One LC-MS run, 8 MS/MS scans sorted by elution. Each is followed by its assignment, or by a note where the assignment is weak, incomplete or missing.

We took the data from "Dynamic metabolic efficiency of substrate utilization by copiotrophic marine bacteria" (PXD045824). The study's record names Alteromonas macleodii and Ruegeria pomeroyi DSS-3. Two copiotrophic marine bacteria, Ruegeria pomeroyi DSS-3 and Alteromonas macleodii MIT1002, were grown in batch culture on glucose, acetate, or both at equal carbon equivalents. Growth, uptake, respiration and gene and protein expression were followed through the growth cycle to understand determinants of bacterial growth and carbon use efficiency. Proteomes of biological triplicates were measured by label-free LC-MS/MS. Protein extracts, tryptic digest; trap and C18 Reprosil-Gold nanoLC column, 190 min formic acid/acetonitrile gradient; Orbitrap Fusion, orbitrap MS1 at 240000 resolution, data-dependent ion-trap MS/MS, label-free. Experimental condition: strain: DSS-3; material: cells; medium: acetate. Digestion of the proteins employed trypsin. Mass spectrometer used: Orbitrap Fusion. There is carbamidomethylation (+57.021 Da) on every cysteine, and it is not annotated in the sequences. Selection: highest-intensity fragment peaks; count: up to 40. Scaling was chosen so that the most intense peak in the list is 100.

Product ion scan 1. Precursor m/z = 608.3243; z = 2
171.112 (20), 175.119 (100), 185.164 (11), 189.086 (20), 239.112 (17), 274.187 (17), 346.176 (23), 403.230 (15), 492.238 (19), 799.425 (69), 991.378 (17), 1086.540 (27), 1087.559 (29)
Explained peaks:
175.119,y1+
274.187,y2+
403.230,y3+
799.425,y7+
1086.540,y10+
First choice: KSEAPALDEVR at M+1
Chance of being right: 0.99
Competing matches: none close
Molecular formula: C51H87N15O19

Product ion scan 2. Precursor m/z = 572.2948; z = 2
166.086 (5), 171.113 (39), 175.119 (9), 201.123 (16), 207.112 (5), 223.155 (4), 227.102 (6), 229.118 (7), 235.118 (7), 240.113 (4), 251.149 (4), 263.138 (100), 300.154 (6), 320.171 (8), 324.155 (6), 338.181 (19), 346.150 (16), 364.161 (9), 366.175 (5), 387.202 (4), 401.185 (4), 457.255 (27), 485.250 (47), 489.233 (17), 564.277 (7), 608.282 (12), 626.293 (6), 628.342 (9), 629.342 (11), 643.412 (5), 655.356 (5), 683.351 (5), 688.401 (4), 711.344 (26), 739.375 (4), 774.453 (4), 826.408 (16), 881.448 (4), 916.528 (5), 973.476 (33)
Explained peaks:
166.086,y1+
263.138,y2+
489.233,y4+
626.293,y5+
739.375,y6+
826.408,y7+
973.476,y8+
171.113,b2+
655.356,b6+
881.448,b8+
608.282,y5-H2O+
387.202,b4-H2O+
201.123,internal SI
223.155,internal IH-CO
227.102,internal PE
235.118,internal HP
251.149,internal IH
320.171,internal SIH-H2O
324.155,internal PEP
338.181,internal SIH
346.150,internal HPE-H2O
364.161,internal HPE
485.250,internal FSIH
First choice: AVFSIHPEPF
Chance of being right: 0.99
Competing matches: none close
Molecular formula: C56H78N12O14
Precursor error: -0.9 ppm

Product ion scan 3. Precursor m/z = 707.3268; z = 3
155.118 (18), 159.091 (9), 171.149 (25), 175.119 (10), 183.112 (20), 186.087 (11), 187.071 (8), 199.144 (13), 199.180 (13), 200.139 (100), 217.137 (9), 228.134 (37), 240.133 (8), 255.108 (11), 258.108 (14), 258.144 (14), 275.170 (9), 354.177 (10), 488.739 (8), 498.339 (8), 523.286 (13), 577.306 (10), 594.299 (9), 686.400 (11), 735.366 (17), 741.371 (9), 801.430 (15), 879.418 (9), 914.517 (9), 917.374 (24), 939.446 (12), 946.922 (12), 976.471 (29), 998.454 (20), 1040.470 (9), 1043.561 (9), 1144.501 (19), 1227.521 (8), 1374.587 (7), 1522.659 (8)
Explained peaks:
275.170,y2+
523.286,y4+
735.366,y6+
879.418,y8+
976.471,y9+
488.739,y9++
1227.521,y12+
1374.587,y13+
946.922,y18++
228.134,b2+
1144.501,b11+
258.144,y2-NH3+
200.139,a2+
186.087,internal NA
First choice: NINASVFFGGDPGSPDTFQK and a sodium ion in place of a proton (+21.982 Da), position not fixed by the fragments
Chance of being right: 0.40
Competing matches: other (prob. 0.60)

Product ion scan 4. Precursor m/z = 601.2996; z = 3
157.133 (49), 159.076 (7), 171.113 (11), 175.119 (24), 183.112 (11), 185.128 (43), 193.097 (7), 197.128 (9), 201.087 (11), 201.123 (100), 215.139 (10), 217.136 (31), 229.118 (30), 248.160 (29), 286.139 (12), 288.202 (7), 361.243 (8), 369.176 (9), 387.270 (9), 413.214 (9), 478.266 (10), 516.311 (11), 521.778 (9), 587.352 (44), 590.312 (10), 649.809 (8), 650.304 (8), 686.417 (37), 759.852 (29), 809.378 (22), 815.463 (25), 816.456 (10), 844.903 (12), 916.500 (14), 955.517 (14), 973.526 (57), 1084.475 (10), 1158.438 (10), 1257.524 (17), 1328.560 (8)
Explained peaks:
248.160,y2+
361.243,y3+
590.312,y5+
1084.475,y9+
649.809,y11++
759.852,y13++
809.378,y14++
844.903,y15++
185.128,b2+
157.133,a2+
First choice: LAVGYTLDELDNDITK plus a sodium ion in place of a proton (+21.982 Da), site not determined
Chance of being right: 0.90
Competing matches: none close

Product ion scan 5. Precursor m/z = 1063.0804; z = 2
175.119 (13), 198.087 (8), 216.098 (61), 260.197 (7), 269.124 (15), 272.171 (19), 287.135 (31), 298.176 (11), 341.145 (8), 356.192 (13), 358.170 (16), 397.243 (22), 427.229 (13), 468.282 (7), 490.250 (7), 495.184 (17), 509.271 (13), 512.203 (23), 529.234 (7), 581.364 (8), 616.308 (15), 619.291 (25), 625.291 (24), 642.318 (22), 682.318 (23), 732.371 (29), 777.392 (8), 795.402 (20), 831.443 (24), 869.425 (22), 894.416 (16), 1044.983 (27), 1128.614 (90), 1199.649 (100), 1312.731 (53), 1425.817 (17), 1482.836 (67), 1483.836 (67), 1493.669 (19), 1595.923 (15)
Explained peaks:
260.197,y2+
490.250,y4+
619.291,y5+
732.371,y6+
831.443,y7+
1128.614,y10+
1199.649,y11+
1312.731,y12+
1425.817,y13+
1482.836,y14+
1595.923,y15+
216.098,b2+
287.135,b3+
358.170,b4+
529.234,b6+
642.318,b7+
198.087,b2-H2O+
269.124,b3-H2O+
341.145,b4-NH3+
512.203,b6-NH3+
625.291,b7-NH3+
682.318,b8-NH3+
795.402,b9-NH3+
298.176,internal PTV
356.192,internal AGNL
397.243,internal PTVV
1483.836,y14+ 13C
First choice: NTAAGNLGLIAPTVVIEDDIK at M+1
Chance of being right: 0.99
Competing matches: none close
Molecular formula: C93H158N24O32

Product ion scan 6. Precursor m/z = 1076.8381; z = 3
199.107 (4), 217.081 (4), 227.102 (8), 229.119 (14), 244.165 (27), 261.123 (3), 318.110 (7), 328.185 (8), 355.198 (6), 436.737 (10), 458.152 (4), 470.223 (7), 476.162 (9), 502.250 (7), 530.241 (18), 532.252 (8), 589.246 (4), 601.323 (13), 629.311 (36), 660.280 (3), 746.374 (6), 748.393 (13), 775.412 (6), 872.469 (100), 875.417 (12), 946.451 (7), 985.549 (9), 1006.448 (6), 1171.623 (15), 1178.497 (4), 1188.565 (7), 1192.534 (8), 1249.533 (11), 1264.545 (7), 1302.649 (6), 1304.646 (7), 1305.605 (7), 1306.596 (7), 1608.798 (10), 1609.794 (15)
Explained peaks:
244.165,y2+
775.412,y7+
872.469,y8+
436.737,y8++
985.549,y9+
1171.623,y11+
1302.649,y12+
217.081,b2+
476.162,b5+
589.246,b6+
660.280,b7+
458.152,b5-H2O+
199.107,internal PE-CO
227.102,internal PE
229.119,internal DL
318.110,internal EMG
355.198,internal PEK
470.223,internal PEKD
530.241,internal PPMGF
629.311,internal PPMGFV
746.374,internal PEKDLY
First choice: DTDSGIASYAAPEKDLYEMGEIPPMGFVPK
Chance of being right: 0.90
Competing matches: none close
Molecular formula: C144H218N32O48S2
Precursor error: -3.7 ppm

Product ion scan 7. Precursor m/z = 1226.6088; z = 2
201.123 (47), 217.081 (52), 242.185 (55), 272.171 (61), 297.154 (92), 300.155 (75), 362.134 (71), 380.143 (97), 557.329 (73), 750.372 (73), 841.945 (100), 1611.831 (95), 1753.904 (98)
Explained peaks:
242.185,b2+
557.329,b5+
1611.831,b15+
841.945,b16++
1753.904,b17+
201.123,internal LS
217.081,internal TD
300.155,internal DLA
362.134,internal YTD-H2O
380.143,internal YTD
First choice: IKLSDPAQ[+0.9840]LDGLMDLAAYTDMIG
Chance of being right: 0.30
Competing matches: IKLSDPAQLDGLMDLAAYTDMIG at M+1 (prob. 0.25); other (prob. 0.45)
Deamidation and a 13C precursor both add about 1 Da.

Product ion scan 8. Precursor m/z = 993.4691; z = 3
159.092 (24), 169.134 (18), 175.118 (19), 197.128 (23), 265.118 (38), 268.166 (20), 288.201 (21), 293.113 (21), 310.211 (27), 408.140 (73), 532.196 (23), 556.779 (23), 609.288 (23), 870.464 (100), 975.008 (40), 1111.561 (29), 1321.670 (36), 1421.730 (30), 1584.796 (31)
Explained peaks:
609.288,y5+
1321.670,y11+
293.113,b2+
408.140,b3+
265.118,a2+
First choice: YEDMGVATLEDGIYVLEDNLKDEAFK at M+1
Chance of being right: 0.45
Competing matches: YEDMGVATLEDGIYVLEDN[+0.9840]LKDEAFK (prob. 0.15); other (prob. 0.40)
Deamidation and a 13C precursor both add about 1 Da.